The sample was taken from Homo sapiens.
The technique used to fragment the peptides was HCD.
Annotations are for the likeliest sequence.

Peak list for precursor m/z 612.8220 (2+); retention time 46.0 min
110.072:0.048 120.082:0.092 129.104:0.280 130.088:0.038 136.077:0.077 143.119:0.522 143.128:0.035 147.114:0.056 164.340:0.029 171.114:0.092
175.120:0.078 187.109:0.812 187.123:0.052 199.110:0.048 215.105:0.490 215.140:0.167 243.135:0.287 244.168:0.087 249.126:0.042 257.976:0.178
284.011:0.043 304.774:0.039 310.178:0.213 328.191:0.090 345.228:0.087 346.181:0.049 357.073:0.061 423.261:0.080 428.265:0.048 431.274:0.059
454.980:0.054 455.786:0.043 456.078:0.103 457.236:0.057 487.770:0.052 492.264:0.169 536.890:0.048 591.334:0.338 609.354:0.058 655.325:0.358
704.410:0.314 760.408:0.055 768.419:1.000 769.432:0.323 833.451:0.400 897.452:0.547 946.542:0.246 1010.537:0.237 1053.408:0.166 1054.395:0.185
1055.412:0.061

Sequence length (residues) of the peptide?
It contains 10 residues.

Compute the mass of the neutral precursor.
The calculation (m/z − 1.00728) × 2 returns 1223.629 Da.

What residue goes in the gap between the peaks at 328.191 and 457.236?
The gap comes to 129.045. The residue that fits is glutamate (E), residue mass 129.043.

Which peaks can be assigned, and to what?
{"175.120": "y1", "345.228": "y3", "492.264": "y4", "655.325": "y5", "768.419": "y6", "897.452": "y7", "1010.537": "y8", "215.105": "b2", "328.191": "b3", "457.236": "b4", "428.265": "y4-CH4SO", "591.334": "y5-CH4SO", "704.410": "y6-CH4SO", "946.542": "y8-CH4SO", "310.178": "b3-H2O", "187.109": "a2", "143.119": "int. GI-CO", "171.114": "int. GI", "215.140": "int. LE-CO", "243.135": "int. LE", "136.077": "immonium Y"}

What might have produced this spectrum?
* DVLELYM[Oxidation]GIR 0.99

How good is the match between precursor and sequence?
Theory gives m/z 612.8183; the error is then +6.1 ppm.

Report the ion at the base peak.
It is y6 at m/z 768.419: the last 6 residues (LYMGIR), charge 1+.